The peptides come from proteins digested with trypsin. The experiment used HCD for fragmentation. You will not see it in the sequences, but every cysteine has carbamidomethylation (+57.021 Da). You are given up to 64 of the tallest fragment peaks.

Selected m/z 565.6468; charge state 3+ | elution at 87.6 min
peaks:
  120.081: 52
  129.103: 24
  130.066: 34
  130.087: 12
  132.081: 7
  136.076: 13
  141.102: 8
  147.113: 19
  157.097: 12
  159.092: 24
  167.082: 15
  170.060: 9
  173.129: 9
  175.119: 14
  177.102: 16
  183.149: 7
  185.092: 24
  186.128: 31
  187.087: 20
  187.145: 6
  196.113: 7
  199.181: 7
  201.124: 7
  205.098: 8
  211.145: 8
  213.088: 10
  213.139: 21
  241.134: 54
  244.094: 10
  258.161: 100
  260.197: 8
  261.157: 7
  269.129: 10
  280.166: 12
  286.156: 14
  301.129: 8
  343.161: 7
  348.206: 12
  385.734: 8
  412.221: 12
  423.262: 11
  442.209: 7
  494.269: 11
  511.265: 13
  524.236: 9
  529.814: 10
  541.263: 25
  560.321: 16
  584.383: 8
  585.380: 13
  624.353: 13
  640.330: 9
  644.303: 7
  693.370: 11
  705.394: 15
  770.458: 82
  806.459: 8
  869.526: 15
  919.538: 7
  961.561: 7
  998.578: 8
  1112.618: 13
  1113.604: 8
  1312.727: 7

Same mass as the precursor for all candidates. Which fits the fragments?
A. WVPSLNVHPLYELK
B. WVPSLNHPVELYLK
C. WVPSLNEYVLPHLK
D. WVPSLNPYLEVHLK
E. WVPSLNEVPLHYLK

Answer: E
b and y ions matched in the spectrum: 7 for A, 8 for B, 8 for C, 7 for D and 12 for E.

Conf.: confident, 99%
Annotation:
  129.103 y(1)-H2O
  130.087 y(1)-NH3
  136.076 immonium Y
  147.113 y(1)
  159.092 immonium W
  258.161 a(2)
  260.197 y(2)
  286.156 b(2)
  343.161 internal NEV
  348.206 internal PLH
  385.734 y(6)++
  412.221 internal PSLN
  423.262 y(3)
  511.265 internal PLHY
  541.263 internal PSLNE
  560.321 y(4)
  624.353 internal PLHYL
  640.330 internal PSLNEV
  705.394 y(12)++
  770.458 y(6)
  869.526 y(7)
  998.578 y(8)
  1112.618 y(9)
  1312.727 y(11)